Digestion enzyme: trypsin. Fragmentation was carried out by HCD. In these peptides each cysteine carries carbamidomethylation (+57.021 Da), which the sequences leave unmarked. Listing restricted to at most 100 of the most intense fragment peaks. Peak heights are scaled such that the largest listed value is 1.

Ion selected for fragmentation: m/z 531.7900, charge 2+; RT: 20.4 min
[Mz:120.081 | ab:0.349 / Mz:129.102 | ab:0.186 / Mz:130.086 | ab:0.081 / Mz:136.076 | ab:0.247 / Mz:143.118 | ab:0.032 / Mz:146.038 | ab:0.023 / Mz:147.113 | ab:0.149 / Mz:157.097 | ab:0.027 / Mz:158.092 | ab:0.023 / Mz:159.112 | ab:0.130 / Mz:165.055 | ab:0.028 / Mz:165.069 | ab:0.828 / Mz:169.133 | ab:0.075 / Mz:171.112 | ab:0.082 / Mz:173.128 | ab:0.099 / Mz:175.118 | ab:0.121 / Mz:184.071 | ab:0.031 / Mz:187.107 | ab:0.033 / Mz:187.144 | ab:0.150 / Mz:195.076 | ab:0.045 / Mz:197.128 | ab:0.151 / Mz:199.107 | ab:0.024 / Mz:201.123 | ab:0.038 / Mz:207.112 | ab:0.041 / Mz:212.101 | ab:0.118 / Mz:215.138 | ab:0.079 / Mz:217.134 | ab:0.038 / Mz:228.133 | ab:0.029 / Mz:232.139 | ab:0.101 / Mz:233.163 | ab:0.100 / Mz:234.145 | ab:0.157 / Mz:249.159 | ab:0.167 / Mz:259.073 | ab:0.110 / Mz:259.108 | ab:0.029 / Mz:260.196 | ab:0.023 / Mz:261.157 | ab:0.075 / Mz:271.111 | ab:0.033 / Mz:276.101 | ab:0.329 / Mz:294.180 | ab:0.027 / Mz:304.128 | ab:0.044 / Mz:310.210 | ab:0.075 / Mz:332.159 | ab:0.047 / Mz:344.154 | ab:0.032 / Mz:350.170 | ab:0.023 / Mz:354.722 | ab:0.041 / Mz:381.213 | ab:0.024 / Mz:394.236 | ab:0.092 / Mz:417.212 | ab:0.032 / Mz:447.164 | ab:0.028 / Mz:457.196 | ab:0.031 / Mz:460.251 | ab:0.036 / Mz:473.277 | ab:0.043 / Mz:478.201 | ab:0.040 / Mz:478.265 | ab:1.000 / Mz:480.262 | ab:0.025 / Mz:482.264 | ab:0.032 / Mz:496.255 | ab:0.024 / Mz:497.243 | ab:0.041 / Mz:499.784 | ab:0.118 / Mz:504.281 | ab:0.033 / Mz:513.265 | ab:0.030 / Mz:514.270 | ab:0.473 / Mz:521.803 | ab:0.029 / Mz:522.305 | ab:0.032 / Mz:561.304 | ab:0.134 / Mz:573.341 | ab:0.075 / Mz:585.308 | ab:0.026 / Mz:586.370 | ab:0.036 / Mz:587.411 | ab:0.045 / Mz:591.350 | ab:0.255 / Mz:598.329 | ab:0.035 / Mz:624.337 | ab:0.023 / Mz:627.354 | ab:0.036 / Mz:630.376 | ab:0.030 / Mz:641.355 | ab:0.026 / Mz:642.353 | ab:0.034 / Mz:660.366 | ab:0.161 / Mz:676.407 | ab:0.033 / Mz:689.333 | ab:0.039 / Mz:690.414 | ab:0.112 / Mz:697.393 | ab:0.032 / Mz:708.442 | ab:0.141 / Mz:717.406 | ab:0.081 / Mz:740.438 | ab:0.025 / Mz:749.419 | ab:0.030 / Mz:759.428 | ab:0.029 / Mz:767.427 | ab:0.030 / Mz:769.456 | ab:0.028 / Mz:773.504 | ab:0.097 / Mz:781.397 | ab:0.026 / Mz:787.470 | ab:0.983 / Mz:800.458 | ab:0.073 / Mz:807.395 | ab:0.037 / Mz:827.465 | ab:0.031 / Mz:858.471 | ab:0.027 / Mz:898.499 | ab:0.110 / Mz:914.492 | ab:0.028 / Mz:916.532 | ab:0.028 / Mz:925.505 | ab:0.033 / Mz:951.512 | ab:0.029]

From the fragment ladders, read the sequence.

The precursor at m/z 531.7900, charge 2+, has a neutral mass of 1061.565 Da.

y ions, from the C-terminus, starting at water plus a proton (19.018):
y1 147.113: +128.095 = K
y2 234.145: +87.032 = S
y3 381.213: +147.068 = F
y4 478.265: +97.052 = P
y5 591.350: +113.085 = L/I
y6 690.414: +99.064 = V
y7 787.470: +97.056 = P
The gap from the last y ion to the whole peptide (MH+) is 275.10, which corresponds to a gap that may be M(+15.99) + Q (this step gives no order)

b series, N-terminal end first, starting from the mass of a proton (1.007):
b2 276.101: +275.094 = a gap that may be M(+15.99) + Q (this step gives no order)
b 585.308: +309.207 = a gap, left open

Result: [gap 275.094]PVLPFSK, incomplete where a mass is shown. Leu and Ile weigh the same, so both are written L.

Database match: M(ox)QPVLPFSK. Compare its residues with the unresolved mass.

275.094 Da is M(ox)Q, whose residues add up to 275.094.
The whole peptide comes to 1061.558 Da, against 1061.565 measured.

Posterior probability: 0.90
Fragment assignments: 147.11 [y1] | 234.15 [y2] | 381.21 [y3] | 478.27 [y4] | 591.35 [y5] | 690.41 [y6] | 787.47 [y7] | 394.24 [y7++] | 276.10 [b2] | 585.31 [b5] | 129.10 [y1-H2O] | 130.09 [y1-NH3] | 460.25 [y4-H2O] | 573.34 [y5-H2O] | 769.46 [y7-H2O] | 898.50 [y8-NH3] | 212.10 [b2-CH4SO] | 259.07 [b2-NH3] | 499.78 [p-CH4SO++] | 310.21 [int PVL] | 332.16 [int PFS] | 120.08 [immonium F]